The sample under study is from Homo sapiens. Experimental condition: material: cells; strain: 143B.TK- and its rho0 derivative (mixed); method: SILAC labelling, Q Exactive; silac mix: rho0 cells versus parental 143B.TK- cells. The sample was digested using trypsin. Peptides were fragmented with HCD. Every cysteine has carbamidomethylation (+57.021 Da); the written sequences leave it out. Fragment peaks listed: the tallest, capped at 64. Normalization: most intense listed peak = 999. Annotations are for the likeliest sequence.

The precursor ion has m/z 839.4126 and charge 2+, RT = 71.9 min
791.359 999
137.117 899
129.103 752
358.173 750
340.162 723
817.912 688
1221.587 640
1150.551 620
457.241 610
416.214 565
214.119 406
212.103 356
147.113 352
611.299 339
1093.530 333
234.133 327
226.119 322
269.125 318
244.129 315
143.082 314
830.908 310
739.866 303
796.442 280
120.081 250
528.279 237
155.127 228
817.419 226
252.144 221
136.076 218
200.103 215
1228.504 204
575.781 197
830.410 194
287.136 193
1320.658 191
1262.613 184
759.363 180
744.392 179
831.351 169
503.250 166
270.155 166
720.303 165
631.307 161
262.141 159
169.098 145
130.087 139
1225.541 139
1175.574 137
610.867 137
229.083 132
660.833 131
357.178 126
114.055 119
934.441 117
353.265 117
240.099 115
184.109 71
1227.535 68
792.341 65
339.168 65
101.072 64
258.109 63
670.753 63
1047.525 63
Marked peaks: 147.11 [y1], 262.14 [y2], 416.21 [y4], 503.25 [y5], 631.31 [y7], 744.39 [y8], 1093.53 [y11], 1150.55 [y12], 575.78 [y12^2], 1221.59 [y13], 611.30 [y13^2], 1320.66 [y14], 660.83 [y14^2], 739.87 [y16^2], 200.10 [b2], 287.14 [b3], 358.17 [b4], 457.24 [b5], 528.28 [b6], 934.44 [b10], 1047.53 [b11], 1175.57 [b13], 1262.61 [b14], 129.10 [y1-H2O], 130.09 [y1-NH3], 244.13 [y2-H2O], 269.13 [b3-H2O], 340.16 [b4-H2O], 830.41 [p-H2O^2], 830.91 [p-NH3^2], 226.12 [int AGP], 357.18 [int DIGA]
Interpretation: (carb)-GVSAVAGPHDIGASPGDK
Conf.: 99%
Modifications: carbamylation on the N-terminus
Formula: C70H112N22O26
Error: -0.7 ppm
Intensity explained: 57%
Bonds covered: 12 of 17
Protein's organism: Homo sapiens
Residues whose order the peaks leave open: G1-V2, P8-D10, G12-A13, P15-G16